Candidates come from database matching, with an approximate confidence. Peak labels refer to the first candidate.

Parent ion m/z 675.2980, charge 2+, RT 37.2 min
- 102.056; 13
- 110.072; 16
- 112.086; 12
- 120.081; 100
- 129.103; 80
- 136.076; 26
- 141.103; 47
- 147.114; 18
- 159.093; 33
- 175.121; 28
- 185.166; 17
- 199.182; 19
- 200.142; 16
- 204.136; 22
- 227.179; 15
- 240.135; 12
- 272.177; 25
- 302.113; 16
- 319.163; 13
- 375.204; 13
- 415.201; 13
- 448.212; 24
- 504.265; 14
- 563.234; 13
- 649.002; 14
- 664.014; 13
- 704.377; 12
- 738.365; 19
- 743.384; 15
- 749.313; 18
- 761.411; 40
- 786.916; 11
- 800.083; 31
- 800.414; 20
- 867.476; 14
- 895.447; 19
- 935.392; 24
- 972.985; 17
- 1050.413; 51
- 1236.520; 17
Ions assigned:
- y1 +K, 147.114
- y2 +G, 204.136
- y3 +N[Deamidated], 319.163
- y4 +E, 448.212
- y5 +D, 563.234
- y6 +W, 749.313
- y7 +W, 935.392
- y8 +D, 1050.413
- y9 +W, 1236.520
- b3 +IWD, 415.201
- y1-H2O, 129.103
- a2, 272.177
- imm E, 102.056
- imm W, 159.093
Proposed sequence: IWDWWDEN[Deamidated]GK
Conf.: almost certain, 99%
Alternative assignments: none close
Mods: deamidation on N8 | Theoretical neutral mass: 1348.5724 Da | Error: +6.7 ppm | Intensity explained: 39% | Bonds covered: 9 of 9 | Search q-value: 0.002 | Protein match: Sulfite reductase (NADPH) (DEACI_0668, A0A8S0W6P1) | Residues: 338-347 | Protein's organism: Acididesulfobacillus acetoxydans | Measured neutral mass: 1348.581 Da

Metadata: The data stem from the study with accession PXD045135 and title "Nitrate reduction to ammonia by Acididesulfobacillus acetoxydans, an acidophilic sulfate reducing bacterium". The sample originates from Acididesulfobacillus acetoxydans. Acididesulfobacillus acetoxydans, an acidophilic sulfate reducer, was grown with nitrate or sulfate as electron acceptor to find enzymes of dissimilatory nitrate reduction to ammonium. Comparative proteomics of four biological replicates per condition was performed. Sample conditions: strain: DSM 29876; material: cells; medium: anoxic basal medium with glycerol and yeast extract; time: mid-exponential phase; treatment: nitrate as electron acceptor (20 mM nitrate). Digested with trypsin. Data were collected with HCD fragmentation on Orbitrap Exploris 480.